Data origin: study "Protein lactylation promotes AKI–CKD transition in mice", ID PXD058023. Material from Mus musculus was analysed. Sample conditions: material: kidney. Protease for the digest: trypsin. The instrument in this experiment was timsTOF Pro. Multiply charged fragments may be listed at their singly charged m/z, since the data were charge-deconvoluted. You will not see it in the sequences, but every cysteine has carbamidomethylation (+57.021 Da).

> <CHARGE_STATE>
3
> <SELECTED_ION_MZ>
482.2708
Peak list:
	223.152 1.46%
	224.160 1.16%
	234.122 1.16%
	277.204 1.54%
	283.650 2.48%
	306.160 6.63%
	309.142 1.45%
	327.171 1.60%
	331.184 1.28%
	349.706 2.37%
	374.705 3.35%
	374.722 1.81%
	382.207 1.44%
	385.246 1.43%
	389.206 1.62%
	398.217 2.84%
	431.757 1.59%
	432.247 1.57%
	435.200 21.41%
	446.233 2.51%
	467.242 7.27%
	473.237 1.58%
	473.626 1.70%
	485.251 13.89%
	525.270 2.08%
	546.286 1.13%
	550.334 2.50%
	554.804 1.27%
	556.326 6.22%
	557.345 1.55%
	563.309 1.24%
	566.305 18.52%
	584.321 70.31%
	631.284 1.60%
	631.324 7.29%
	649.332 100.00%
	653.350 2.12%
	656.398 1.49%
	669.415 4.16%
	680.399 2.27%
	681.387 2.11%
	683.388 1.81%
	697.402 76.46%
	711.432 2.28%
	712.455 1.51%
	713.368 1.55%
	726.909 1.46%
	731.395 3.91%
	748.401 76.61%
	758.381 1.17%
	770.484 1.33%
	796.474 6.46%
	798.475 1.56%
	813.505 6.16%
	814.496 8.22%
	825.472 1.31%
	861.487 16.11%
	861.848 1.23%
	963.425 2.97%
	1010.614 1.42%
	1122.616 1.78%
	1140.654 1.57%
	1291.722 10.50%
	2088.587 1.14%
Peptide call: HLFSVLVK[hydroxyisobutyryl]EMR (prob. 90%)
Monoisotopic mass: 1443.7908 Da
Precursor mass error: -0.2 ppm
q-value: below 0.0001
From protein: Chitinase-like protein 3 (Chil3, O35744)
Protein positions: 153-163
Organism: Mus musculus
Measured neutral mass: 1443.791 Da
Peaks accounted for: {"223.152": "a2", "234.122": "b4-H2O²⁺", "306.160": "y2", "374.705": "y5²⁺", "398.217": "b3", "435.200": "y3", "467.242": "b4-H2O", "485.251": "b4", "556.326": "a5", "566.305": "b5-H2O", "584.321": "b5", "631.324": "y4-H2O", "649.332": "y4", "697.402": "b6", "748.401": "y5", "796.474": "b7", "861.487": "y6", "1010.614": "b8", "1122.616": "b9-NH3"}